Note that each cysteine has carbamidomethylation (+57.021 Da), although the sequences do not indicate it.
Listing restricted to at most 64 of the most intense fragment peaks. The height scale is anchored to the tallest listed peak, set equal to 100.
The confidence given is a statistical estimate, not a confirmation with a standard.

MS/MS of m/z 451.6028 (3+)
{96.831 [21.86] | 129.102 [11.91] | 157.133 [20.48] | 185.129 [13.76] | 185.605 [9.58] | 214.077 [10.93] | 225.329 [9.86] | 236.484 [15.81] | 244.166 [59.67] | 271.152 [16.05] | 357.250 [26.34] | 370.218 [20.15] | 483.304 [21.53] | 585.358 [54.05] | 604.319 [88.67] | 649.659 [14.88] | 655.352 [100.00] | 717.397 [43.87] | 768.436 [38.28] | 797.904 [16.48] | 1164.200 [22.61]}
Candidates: {"QAERVIAVELPK": 0.90}
Chemical formula: C60H105N17O18; Mass error: +3.1 ppm; Order not shown by the fragments: Q1-A7, V8-E9, P11-K12
Fragment annotation: y2+ at 244.166, y3+ at 357.250, y5+ at 585.358, b7+ at 768.436, y1-H2O+ at 129.102

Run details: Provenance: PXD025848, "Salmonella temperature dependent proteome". Organism(s): Salmonella enterica subsp. enterica serovar Typhimurium str. 14028S. Sample conditions: strain: 14028s (NCTC 12023); genotype: wild type; material: whole cell lysate; treatment: growth temperature 20 °C; medium: LB medium. The peptides come from proteins digested with trypsin. Run on Q Exactive.